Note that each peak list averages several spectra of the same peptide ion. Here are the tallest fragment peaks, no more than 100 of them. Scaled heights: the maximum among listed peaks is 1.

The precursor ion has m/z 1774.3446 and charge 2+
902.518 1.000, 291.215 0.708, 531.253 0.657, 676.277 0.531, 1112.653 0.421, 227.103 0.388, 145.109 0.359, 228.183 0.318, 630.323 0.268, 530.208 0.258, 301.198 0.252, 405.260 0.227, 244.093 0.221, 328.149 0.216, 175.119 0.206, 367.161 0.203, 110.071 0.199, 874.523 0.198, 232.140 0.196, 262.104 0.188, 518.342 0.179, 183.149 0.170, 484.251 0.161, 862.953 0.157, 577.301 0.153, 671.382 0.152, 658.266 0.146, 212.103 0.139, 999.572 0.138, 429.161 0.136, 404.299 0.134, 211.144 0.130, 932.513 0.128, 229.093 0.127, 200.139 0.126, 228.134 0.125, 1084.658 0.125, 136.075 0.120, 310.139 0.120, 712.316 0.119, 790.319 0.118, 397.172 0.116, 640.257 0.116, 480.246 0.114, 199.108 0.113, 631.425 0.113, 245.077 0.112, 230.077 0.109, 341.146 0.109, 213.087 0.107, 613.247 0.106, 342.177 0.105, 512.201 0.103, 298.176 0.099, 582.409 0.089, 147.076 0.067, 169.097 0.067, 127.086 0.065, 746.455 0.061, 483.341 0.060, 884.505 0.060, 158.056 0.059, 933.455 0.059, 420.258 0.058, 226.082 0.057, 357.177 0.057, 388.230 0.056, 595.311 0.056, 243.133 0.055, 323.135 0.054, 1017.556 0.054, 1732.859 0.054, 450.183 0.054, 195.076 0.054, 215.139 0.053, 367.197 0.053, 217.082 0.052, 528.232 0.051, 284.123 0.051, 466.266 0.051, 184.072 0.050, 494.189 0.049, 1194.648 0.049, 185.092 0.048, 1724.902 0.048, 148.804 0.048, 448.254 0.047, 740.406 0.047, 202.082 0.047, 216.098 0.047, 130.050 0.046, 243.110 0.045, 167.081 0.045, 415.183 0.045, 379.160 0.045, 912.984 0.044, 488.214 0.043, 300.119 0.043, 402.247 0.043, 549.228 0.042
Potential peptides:
* (+144.10)-SPSDVK(+144.10)PLPSPDTDVPLSS(+79.97)VEIENPETSDQ, 0.45
* (+144.10)-SPSDVK(+144.10)PLPSPDTDVPLS(+79.97)SVEIENPETSDQ, 0.40
The site of the modification is ambiguous.
Peak annotations (top candidate): [(130.050, "y1-NH3"), (145.109, "tag ion"), (147.076, "y1"), (232.140, "b1"), (244.093, "y2-H2O"), (245.077, "y2-NH3"), (262.104, "y2"), (298.176, "LPS internal"), (300.119, "PSD internal"), (301.198, "a2"), (310.139, "PET-H2O internal"), (323.135, "ENP-H2O internal"), (328.149, "PET internal"), (341.146, "ENP internal"), (357.177, "IEN internal"), (388.230, "a3"), (397.172, "PSPD internal"), (415.183, "PETS internal"), (429.161, "PDTD internal"), (450.183, "y4"), (483.341, "K(+144.10)PL internal"), (528.232, "PDTDV internal"), (530.208, "PETSD internal"), (531.253, "b4"), (582.409, "VK(+144.10)PL internal"), (613.247, "PSPDTD internal"), (630.323, "b5"), (658.266, "y6-H2O"), (671.382, "PSDVK(+144.10) internal"), (676.277, "y6"), (790.319, "y7"), (874.523, "a6"), (884.505, "b6-H2O"), (902.518, "b6"), (999.572, "b7"), (1017.556, "b17 2+"), (1084.658, "a8"), (1112.653, "b8"), (1724.902, "b14")]

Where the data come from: The sample was obtained from Plasmodium falciparum. Note that fragmentation was by HCD.